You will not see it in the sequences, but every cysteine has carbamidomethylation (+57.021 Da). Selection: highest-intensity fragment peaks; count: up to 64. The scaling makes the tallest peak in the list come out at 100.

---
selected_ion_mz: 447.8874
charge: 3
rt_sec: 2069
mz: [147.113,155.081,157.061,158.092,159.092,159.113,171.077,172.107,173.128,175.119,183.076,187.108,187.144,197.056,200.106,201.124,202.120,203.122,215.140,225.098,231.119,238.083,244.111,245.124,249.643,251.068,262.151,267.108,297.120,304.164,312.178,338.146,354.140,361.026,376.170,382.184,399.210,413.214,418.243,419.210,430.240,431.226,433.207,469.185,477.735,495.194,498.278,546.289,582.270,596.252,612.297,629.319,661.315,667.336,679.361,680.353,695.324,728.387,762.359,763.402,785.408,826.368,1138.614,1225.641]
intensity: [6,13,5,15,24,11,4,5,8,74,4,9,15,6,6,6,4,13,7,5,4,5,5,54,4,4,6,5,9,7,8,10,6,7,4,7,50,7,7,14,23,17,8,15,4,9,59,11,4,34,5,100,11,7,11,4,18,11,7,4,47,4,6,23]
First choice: QANGWGVMVSHR
Posterior probability: 99%
Modified residues: none
Molecular formula: C57H88N20O16S
Theoretical neutral mass: 1340.6408 Da
Share of listed intensity explained: 57%
Cleavages seen: 7 of 11
Taxon: Homo sapiens
Precursor neutral mass: 1340.640 Da
Assignments: 158.092 (y1-NH3), 159.092 (immonium W), 159.113 (VS-CO internal), 172.107 (a2), 175.119 (y1), 183.076 (b2-NH3), 187.108 (VS internal), 225.098 (SH internal), 249.643 (y4 2+), 297.120 (b3-NH3), 312.178 (y2), 354.140 (b4-NH3), 382.184 (y3-NH3), 399.210 (y3), 477.735 (y8-NH3 2+), 498.278 (y4), 596.252 (b6-H2O), 612.297 (y5-NH3), 629.319 (y5), 695.324 (b7-H2O), 728.387 (y6), 785.408 (y7), 826.368 (b8-H2O)

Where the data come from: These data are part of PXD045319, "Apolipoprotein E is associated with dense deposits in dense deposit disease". The sample was sourced from Homo sapiens. Sample details: material: laser-microdissected glomeruli (FFPE kidney biopsy); clinical group: dense deposit disease. The proteins were cleaved with trypsin.